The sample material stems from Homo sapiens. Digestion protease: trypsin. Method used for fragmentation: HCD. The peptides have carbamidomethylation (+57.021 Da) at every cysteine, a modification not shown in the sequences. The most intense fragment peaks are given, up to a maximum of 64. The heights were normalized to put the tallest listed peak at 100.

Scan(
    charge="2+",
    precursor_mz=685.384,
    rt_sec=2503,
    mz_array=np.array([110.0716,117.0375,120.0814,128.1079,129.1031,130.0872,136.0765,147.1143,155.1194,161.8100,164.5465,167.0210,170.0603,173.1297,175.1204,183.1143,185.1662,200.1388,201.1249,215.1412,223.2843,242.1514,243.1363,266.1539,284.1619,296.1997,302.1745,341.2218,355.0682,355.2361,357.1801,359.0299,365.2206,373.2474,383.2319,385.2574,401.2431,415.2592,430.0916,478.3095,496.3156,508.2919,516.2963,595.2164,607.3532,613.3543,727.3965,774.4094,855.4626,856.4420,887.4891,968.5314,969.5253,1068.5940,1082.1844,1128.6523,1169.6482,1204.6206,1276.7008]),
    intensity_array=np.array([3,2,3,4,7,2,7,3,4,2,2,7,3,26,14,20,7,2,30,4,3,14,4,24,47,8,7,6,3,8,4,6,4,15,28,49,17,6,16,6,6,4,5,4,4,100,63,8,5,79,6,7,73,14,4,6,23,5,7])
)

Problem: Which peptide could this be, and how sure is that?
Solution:
- VTTVIQ(deam)NPMPIR (confidence 99%)

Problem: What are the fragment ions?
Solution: 173.1297: a2+, 175.1204: y1+, 183.1143: b2-H2O+, 201.1249: b2+, 215.1412: IQ(deam)-CO internal, 243.1363: IQ(deam) internal, 284.1619: b3-H2O+, 302.1745: b3+, 357.1801: IQ(deam)N internal, 373.2474: a4+, 383.2319: b4-H2O+, 385.2574: y3+, 401.2431: b4+, 415.2592: TTVI internal, 496.3156: b5-H2O+, 516.2963: y4+, 613.3543: y5+, 727.3965: y6+, 856.4420: y7+, 969.5253: y8+, 1068.5940: y9+, 1169.6482: y10+

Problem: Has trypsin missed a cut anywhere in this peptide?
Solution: Zero missed sites.

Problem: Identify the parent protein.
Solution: B-cell receptor CD22 (CD22, P20273), residues 422 to 433.

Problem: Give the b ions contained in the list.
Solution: b2, b3 and b4.

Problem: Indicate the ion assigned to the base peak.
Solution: The signal at m/z 613.3543 corresponds to y5+, namely the last 5 residues (PMPIR), charge 1+.